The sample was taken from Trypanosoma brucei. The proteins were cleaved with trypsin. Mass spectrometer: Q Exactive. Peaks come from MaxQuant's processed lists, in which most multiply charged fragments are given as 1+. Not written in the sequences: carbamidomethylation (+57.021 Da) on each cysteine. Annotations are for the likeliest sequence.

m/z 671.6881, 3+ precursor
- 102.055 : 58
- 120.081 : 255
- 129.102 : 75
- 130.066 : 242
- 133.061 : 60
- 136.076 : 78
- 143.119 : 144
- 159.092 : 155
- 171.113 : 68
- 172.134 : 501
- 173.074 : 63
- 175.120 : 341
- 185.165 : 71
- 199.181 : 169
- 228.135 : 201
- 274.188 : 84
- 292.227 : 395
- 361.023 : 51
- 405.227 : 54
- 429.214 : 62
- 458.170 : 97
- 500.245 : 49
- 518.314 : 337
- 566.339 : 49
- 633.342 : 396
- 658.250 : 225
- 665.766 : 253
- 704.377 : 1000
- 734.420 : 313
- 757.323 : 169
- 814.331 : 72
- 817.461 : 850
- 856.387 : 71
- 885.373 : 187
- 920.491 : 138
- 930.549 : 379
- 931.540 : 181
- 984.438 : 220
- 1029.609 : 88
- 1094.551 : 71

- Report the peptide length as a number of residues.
  Its length is 18 residues.

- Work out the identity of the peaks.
  175.120 -> y1 +R, 274.188 -> y2 +V, 405.227 -> y3 +M, 518.314 -> y4 +L, 633.342 -> y5 +D, 704.377 -> y6 +A, 817.461 -> y7 +L, 930.549 -> y8 +I, 1029.609 -> y9 +V, 228.135 -> b2 +IN, 814.331 -> b7, 885.373 -> b8 +A, 984.438 -> b9 +V, 143.119 -> int AV-CO, 171.113 -> int AV, 458.170 -> int PACE, 658.250 -> int PACEEA, 102.055 -> immonium E

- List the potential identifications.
  INPACEEAVVILADLMVR (firm)